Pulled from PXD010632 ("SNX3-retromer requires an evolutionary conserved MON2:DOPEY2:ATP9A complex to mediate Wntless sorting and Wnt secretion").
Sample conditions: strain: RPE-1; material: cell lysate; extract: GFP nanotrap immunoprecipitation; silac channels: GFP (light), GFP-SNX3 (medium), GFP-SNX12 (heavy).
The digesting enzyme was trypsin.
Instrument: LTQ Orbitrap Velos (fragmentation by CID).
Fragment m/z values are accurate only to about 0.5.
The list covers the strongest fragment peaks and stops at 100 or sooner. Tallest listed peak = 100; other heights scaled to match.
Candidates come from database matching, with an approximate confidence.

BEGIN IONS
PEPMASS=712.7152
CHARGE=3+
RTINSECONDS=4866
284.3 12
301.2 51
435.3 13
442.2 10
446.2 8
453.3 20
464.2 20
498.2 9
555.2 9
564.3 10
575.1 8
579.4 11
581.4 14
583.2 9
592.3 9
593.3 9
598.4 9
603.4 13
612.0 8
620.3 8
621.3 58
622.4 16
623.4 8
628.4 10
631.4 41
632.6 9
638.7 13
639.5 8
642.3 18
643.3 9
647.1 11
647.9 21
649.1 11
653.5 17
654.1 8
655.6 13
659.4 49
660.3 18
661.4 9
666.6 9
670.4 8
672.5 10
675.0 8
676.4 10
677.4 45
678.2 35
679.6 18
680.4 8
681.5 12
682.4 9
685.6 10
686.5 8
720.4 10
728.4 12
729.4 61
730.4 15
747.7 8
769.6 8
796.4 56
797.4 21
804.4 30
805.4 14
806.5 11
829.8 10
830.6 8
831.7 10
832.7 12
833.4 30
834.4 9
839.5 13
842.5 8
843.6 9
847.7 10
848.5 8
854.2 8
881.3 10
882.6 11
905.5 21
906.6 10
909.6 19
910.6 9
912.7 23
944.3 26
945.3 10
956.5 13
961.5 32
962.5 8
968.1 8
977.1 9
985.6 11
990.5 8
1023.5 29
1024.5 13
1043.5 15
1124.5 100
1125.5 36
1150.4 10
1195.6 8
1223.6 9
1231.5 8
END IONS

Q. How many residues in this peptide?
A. The peptide is 20 residues long.

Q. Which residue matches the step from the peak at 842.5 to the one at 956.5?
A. Here the gap is 114.0, a match for asparagine (N) with its residue mass of 114.0.

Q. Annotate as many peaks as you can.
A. 442.2 -> y(4), 555.2 -> y(5) +L, 642.3 -> y(6) +S, 729.4 -> y(7) +S, 842.5 -> y(8) +I, 956.5 -> y(9) +N, 1043.5 -> y(10) +S, 1231.5 -> y(12) +ST, 843.6 -> y(16)++, 985.6 -> y(19)++ +QGV, 579.4 -> b(5), 905.5 -> b(8) +VQV, 453.3 -> b(8)++, 647.9 -> b(12)++, 747.7 -> b(14)++ +IS, 912.7 -> b(17)++ or y(18)-H2O++, 643.3 -> y(6) isotope, 730.4 -> y(7) isotope, 906.6 -> b(8) isotope

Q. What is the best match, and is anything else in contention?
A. R(+10.01)QGVQVQVSTSNISSLEGAR(+10.01)
Confidence: confident

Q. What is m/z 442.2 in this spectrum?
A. It is y(4) at m/z 442.2: the last 4 residues (EGAR), charge 1+.

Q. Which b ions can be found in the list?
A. b5, b8, b12 and b14.

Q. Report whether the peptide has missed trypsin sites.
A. Zero missed sites.

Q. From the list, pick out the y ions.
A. y4, y5, y6, y7, y8, y9, y10, y12, y16 and y19.